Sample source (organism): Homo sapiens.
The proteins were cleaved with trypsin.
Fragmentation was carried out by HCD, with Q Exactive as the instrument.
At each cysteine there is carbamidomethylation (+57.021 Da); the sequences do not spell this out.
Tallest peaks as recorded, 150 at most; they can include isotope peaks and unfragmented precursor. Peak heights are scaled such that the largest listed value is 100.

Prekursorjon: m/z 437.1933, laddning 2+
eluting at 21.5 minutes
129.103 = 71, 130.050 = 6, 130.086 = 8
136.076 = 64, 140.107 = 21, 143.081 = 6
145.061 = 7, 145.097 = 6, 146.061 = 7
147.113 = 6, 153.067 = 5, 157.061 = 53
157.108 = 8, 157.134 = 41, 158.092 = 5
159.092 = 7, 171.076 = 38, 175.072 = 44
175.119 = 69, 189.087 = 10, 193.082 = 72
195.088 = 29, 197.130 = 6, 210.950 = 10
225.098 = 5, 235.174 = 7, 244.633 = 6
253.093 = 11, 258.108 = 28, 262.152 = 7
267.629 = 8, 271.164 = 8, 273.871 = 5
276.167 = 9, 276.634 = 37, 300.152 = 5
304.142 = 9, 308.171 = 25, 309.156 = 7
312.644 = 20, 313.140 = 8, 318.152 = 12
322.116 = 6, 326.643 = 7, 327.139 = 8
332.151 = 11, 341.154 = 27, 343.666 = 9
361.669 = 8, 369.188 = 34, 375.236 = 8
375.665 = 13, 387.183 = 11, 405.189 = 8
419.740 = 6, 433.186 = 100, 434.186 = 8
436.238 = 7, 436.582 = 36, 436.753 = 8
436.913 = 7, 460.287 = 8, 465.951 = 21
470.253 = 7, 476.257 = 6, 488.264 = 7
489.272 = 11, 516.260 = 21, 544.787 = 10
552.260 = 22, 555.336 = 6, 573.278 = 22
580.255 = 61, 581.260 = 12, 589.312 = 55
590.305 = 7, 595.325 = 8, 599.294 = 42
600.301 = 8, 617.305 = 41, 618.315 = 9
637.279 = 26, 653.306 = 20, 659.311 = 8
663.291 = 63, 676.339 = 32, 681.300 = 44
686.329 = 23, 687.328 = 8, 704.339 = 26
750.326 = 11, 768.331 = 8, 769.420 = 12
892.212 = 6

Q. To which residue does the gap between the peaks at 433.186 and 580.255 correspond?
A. Gap 147.069: phenylalanine (F), residue mass 147.068.

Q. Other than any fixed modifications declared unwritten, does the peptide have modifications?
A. Yes. The peptide carries the following: oxidation on M2.

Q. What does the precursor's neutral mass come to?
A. 872.372 Da. Working: subtract the proton mass 1.00728 from the m/z, then multiply by 2.

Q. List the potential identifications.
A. RM[Oxidation]EFTSS
Reliability: good, 95%

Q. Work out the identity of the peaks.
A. y2 (193.082), b2 (304.142), b3 (433.186), b4 (580.255), b5 (681.300), b5++ (341.154), b6 (768.331), y2-H2O (175.072), b3-CH4SO (369.188), b4-CH4SO (516.260), b5-CH4SO (617.305), b5-H2O (663.291), b5-H2O++ (332.151), b6-CH4SO (704.339), b6-H2O (750.326), b6-H2O++ (375.665), a3 (405.189), a4 (552.260), a5 (653.306), b3 iso1 (434.186), b4 iso1 (581.260)

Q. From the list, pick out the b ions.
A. b2, b3, b4, b5 and b6.